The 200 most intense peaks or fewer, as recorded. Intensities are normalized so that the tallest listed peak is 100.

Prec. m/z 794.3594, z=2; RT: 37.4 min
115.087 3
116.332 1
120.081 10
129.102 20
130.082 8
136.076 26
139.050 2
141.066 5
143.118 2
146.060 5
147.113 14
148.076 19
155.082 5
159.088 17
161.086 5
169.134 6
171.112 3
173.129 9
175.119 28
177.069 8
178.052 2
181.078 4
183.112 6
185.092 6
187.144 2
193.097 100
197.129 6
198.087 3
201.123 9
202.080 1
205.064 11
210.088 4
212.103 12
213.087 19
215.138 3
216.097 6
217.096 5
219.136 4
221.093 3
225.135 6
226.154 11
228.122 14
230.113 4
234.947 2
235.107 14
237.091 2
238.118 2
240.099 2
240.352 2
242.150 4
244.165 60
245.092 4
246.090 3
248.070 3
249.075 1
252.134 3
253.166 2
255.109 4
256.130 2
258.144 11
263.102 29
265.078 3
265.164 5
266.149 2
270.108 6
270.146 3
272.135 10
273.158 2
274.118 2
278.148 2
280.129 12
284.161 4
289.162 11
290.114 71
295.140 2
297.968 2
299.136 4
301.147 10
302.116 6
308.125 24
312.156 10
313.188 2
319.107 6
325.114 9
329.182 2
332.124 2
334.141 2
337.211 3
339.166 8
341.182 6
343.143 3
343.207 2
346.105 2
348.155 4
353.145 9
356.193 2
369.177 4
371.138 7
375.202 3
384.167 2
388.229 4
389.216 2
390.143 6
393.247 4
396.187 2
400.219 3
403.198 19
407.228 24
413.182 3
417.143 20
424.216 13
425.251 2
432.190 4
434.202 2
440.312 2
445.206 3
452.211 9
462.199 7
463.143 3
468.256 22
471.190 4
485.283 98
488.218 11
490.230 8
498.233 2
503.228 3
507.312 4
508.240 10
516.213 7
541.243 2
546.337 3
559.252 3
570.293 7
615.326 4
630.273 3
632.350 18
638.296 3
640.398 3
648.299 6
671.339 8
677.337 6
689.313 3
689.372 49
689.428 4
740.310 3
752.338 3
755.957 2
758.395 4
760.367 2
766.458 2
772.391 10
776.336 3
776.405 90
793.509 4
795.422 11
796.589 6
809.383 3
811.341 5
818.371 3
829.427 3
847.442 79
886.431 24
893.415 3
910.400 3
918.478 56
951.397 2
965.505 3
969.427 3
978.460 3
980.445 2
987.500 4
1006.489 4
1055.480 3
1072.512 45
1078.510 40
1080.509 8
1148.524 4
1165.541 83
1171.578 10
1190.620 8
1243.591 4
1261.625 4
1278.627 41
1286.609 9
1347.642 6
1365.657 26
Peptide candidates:
  M(+15.99)GPDVWNTTYYPK: confident, 99%
Formula: C73H102N16O22S
Precursor neutral mass: 1586.704 Da
Stretches of unproven order: M1-G2
Fragment matches: 129.102 y1-H2O, 136.076 immonium Y, 141.066 b2-CH4SO, 147.113 y1, 177.069 a2, 205.064 b2, 226.154 y2-H2O, 238.118 b3-CH4SO, 244.165 y2, 302.116 b3, 353.145 b4-CH4SO, 389.216 y3-H2O, 407.228 y3, 417.143 b4, 452.211 b5-CH4SO, 488.218 a5, 516.213 b5, 570.293 y4, 638.296 b6-CH4SO, 671.339 y5, 752.338 b7-CH4SO, 772.391 y6, 886.431 y7, 1055.480 y8-NH3, 1072.512 y8, 1171.578 y9, 1286.609 y10, 1365.657 y11-H2O

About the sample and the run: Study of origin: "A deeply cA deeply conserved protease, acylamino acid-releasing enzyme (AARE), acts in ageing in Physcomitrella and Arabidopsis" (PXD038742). The peptides result from digestion with trypsin. Which instrument? Q Exactive.